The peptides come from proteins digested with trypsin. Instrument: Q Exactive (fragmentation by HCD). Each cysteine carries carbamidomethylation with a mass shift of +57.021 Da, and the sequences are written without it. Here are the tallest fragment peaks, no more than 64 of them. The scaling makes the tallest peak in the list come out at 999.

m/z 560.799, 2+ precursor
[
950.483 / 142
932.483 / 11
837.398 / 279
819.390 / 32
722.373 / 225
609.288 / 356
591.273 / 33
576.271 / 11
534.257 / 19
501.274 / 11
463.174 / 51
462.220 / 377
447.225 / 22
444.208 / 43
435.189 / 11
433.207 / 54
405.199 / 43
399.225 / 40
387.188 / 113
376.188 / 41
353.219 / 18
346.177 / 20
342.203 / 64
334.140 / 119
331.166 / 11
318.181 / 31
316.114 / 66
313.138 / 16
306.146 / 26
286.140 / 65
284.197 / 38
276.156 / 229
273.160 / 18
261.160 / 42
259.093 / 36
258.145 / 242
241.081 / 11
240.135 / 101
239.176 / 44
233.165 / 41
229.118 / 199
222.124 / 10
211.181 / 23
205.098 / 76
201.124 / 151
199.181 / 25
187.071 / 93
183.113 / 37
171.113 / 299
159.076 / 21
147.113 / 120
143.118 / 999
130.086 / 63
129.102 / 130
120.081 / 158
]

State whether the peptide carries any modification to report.
The answer is no.

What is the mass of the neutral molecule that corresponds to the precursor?
The value is 1119.583 Da, the product of (m/z − 1.00728) and 2.

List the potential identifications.
GLLDLFGEEK - 99%

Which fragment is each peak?
m/z 120.081: imm. F
m/z 129.102: y1-18
m/z 130.086: y1-17
m/z 143.118: a2
m/z 147.113: y1
m/z 159.076: int(GE-28)
m/z 171.113: b2
m/z 187.071: int(GE)
m/z 201.124: int(LD-28)
m/z 205.098: int(FG)
m/z 229.118: int(LD)
m/z 233.165: int(LF-28)
m/z 241.081: int(EE-18)
m/z 258.145: y2-18
m/z 259.093: int(EE)
m/z 261.160: int(LF)
m/z 276.156: y2
m/z 284.197: b3
m/z 316.114: int(GEE)
m/z 318.181: int(LFG)
m/z 334.140: int(FGE)
m/z 342.203: int(LLD)
m/z 376.188: int(DLF)
m/z 387.188: y3-18
m/z 399.225: b4
m/z 405.199: y3
m/z 433.207: int(DLFG)
m/z 444.208: y4-18
m/z 447.225: int(LFGE)
m/z 462.220: y4
m/z 591.273: y5-18
m/z 609.288: y5
m/z 722.373: y6
m/z 819.390: y7-18
m/z 837.398: y7
m/z 950.483: y8